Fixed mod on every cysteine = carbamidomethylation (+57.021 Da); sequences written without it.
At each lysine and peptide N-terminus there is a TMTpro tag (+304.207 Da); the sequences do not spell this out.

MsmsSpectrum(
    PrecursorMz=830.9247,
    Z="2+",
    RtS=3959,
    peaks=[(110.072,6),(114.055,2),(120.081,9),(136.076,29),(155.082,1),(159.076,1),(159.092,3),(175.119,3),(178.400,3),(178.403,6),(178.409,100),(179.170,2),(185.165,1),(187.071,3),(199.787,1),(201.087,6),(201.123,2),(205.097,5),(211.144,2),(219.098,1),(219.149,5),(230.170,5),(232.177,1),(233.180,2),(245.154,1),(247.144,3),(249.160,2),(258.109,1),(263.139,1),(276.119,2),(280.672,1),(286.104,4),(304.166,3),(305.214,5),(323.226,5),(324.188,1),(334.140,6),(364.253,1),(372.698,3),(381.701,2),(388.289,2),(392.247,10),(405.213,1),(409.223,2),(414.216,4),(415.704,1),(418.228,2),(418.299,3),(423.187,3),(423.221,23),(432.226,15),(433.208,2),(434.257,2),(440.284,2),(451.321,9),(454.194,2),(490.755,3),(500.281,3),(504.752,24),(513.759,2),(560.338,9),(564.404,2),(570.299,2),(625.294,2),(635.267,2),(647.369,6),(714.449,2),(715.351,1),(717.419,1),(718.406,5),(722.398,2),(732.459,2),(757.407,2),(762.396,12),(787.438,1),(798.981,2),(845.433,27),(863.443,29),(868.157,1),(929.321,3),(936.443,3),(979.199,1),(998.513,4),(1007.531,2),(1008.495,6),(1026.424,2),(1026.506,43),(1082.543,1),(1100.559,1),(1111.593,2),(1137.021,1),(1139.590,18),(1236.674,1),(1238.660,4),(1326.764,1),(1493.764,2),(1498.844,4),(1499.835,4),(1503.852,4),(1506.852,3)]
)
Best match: SPASDTYIVFGEA [almost certain, 99%]
PTMs: only the fixed ones
Elemental formula: C69[13C]7H114N14[15N]2O25
Calculated mass: 1659.8317 Da
Explained intensity: 41%
Bonds covered: 10 of 12
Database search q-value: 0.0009
Protein match: Nascent polypeptide-associated complex subunit alpha (NACA, Q13765)
Species: Homo sapiens
Neutral mass: 1659.835 Da
Peptide ends: one end was not made by the enzyme
What each peak is:
| m/z | ion |
|---|---|
| 1026.506 | b7 |
| 863.443 | b6 |
| 136.076 | Y immonium |
| 845.433 | b6-H2O |
| 1139.590 | b8 |
| 762.396 | b5 |
| 392.247 | b1 |
| 120.081 | F immonium |
| 560.338 | b3 |
| 201.087 | y2-H2O |
| 647.369 | b4 |
| 334.140 | FGE internal |
| 1008.495 | b7-H2O |
| 305.214 | tag ion |
| 998.513 | a7 |
| 1238.660 | b9 |
| 423.187 | y4 |
| 304.166 | VFG internal |
| 1111.593 | a8 |
| 276.119 | y3 |
| 635.267 | PASDTY internal |
| 433.208 | VFGE internal |
| 219.098 | y2 |
| 258.109 | y3-H2O |
| 364.253 | a1 |

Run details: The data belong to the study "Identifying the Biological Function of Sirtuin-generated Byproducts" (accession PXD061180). Sample species: Homo sapiens. Sample conditions: strain: HCT116; material: cell lysate; extract: soluble fraction after 48-58 °C heat gradient; multiplexed treatments: water control, O-acetyl-ADP-ribose, ADP-ribose, nicotinamide, NAD, AMP (1 mM each). Enzymatic digestion was performed using trypsin. The instrument was Orbitrap Fusion Lumos, and the fragmentation method was HCD.